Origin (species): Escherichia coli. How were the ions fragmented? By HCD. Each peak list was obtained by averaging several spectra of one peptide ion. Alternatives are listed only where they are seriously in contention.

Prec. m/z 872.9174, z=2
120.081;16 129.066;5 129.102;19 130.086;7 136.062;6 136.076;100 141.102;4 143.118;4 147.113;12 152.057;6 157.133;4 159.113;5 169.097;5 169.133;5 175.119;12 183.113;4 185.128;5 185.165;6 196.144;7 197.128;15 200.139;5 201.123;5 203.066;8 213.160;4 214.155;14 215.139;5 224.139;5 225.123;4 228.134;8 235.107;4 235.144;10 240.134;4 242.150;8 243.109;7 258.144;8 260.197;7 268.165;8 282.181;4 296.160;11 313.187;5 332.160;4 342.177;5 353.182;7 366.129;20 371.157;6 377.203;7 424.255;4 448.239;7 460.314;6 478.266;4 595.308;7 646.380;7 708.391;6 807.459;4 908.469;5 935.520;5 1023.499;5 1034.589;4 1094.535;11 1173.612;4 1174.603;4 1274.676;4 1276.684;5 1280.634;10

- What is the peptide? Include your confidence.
  * SDYVSVADFDGETVLK (confidence 0.99)

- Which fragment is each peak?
  y1 at 147.11 | y2 at 260.20 | y4 at 460.31 | y6 at 646.38 | y8 at 908.47 | y9 at 1023.50 | y10 at 1094.54 | y12 at 1280.63 | b2 at 203.07 | b3 at 366.13 | y1-H2O at 129.10 | y1-NH3 at 130.09 | internal TV-H2O at 183.11 | internal VL-CO at 185.17 | internal TV at 201.12 | internal VL at 213.16 | internal SVA-H2O at 240.13 | internal SVA at 258.14 | imm(F) at 120.08 | imm(Y) at 136.08

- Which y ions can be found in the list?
  y1, y2, y4, y6, y8, y9, y10 and y12.

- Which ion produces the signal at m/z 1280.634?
  The annotation at m/z 1280.634 is y12, which stands for the last 12 residues (SVADFDGETVLK), charge 1+.

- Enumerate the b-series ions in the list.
  b2 and b3.

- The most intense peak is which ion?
  m/z 136.076 represents imm(Y), namely the immonium ion of tyrosine.